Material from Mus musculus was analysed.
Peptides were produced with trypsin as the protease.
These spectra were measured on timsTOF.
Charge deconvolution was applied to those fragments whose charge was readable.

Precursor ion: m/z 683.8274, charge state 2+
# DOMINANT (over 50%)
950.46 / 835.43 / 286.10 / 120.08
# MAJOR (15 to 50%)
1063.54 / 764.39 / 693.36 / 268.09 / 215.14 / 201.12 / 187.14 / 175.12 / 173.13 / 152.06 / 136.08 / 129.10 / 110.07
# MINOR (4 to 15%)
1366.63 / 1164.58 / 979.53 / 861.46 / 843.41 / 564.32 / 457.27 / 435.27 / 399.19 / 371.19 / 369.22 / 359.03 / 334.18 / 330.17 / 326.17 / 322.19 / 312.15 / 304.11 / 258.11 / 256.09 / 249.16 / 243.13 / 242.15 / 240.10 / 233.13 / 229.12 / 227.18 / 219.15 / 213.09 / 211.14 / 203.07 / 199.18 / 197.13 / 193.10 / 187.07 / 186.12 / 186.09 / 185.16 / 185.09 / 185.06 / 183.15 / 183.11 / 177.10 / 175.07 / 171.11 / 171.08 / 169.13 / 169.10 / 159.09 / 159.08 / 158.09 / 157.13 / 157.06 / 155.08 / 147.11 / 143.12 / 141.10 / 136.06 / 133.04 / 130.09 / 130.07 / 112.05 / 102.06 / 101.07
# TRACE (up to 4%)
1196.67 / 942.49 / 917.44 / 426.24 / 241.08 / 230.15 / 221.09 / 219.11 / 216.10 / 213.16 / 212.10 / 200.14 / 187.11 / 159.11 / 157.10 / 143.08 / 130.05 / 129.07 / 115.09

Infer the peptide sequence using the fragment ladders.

Precursor m/z 683.8274, charge 2+, neutral mass 1365.640 Da.

With water plus a proton (19.018) as the starting point, the y ladder from the C-terminus reads:
y1 175.12: +156.10 = R
y2 322.19: +147.07 = F
y3 435.27: +113.08 = L/I
y4 564.32: +129.05 = E
y5 693.36: +129.04 = E
y6 764.39: +71.03 = A
y7 835.43: +71.04 = A
y8 950.46: +115.03 = D
y9 1063.54: +113.08 = L/I
y10 1164.58: +101.04 = T
Between the last y ion and the whole peptide (MH+): 202.07 = perhaps A + M, or D + S (order unknown)

We read the b series from the N-terminus, starting from a proton (1.007):
b2 203.07: +202.06 = perhaps A + M, or D + S (order unknown)
b3 304.11: +101.04 = T

Reading, N- to C-terminus: [202.06]TLDAAEELFR (unresolved stretches are given as masses). I and L are not distinguished.

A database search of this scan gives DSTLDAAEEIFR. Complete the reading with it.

Gap 202.06 -> DS (202.059)
The whole peptide comes to 1365.641 Da, against 1365.640 measured.

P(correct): 99%
Fragment assignments: 102.06: immonium E, 115.09: internal AA-CO, 120.08: immonium F, 143.08: internal AA, 158.09: y1-NH3, 159.08: internal DA-CO, 175.07: a2, 175.12: y1, 185.06: b2-H2O, 187.07: internal DA, 187.14: internal TL-CO, 197.13: internal TL-H2O, 201.12: internal LD-CO, 203.07: b2, 215.14: internal TL, 229.12: internal LD, 243.13: internal EI, 258.11: internal DAA, 286.10: b3-H2O, 304.11: b3, 312.15: internal TLD-H2O, 322.19: y2, 330.17: internal TLD, 371.19: internal LDAA, 399.19: b4-H2O, 435.27: y3, 564.32: y4, 693.36: y5, 764.39: y6, 835.43: y7, 950.46: y8, 1063.54: y9, 1164.58: y10